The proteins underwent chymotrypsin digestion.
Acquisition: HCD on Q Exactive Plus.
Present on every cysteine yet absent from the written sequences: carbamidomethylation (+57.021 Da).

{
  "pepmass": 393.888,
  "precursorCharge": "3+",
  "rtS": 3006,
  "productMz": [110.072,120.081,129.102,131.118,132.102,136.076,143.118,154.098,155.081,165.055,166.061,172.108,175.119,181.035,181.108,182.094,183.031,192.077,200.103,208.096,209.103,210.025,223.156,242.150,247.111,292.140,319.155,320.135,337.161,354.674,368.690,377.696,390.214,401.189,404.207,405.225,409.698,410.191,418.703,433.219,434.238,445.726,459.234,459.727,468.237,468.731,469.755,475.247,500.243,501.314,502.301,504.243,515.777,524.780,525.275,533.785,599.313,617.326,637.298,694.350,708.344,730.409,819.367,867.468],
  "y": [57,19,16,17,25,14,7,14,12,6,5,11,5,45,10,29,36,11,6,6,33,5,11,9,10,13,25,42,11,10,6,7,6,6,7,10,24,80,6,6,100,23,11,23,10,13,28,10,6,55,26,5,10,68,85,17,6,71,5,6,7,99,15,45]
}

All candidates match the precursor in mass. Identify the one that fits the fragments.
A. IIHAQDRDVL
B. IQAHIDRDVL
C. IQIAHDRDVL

Answer B: IQAHIDRDVL.

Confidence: very high
What each peak is: 110.072 (immonium H); 132.102 (y1); 172.108 (internal-QA-CO); 181.108 (internal-AH-CO); 200.103 (internal-QA); 209.103 (internal-AH); 242.150 (b2); 337.161 (internal-QAH); 433.219 (b4-NH3); 434.238 (y7^2); 469.755 (y8^2); 475.247 (b8^2); 500.243 (internal-IDRD); 502.301 (y4); 515.777 (b9-H2O^2); 524.780 (b9^2); 525.275 (y9-NH3^2); 533.785 (y9^2); 599.313 (y5-H2O); 617.326 (y5); 730.409 (y6); 867.468 (y7)